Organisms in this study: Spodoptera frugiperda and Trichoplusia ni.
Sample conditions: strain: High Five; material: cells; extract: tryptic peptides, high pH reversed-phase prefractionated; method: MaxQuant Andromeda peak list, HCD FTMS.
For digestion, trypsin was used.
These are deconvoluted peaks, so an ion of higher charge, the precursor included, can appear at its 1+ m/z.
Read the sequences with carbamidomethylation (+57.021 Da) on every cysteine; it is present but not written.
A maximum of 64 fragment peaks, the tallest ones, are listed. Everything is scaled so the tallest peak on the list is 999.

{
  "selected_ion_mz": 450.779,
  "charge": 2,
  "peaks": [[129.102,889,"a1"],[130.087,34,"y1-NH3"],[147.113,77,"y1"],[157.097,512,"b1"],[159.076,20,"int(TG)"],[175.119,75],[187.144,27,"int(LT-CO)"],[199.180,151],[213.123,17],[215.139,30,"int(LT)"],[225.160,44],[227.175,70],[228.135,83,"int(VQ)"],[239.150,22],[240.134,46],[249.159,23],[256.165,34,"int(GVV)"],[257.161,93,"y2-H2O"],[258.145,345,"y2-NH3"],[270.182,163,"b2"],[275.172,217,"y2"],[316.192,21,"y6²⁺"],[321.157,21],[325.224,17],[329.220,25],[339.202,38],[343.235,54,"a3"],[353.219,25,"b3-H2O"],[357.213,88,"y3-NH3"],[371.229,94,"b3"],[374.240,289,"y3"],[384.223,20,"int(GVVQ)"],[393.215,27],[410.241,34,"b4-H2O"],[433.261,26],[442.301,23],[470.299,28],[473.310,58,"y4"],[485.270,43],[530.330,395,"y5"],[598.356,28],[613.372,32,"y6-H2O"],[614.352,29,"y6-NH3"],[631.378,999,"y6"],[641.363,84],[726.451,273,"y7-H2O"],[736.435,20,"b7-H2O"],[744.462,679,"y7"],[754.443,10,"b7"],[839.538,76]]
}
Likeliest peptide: [+43.0058]-ILTGVVQK
Estimated probability: 0.85
Next best: none in contention
Molecular formula: C40H73N11O12 | Calculated monoisotopic mass: 899.5440 Da | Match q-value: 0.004 | Observed mass: 899.543 Da | Order not fixed by the main ion series: none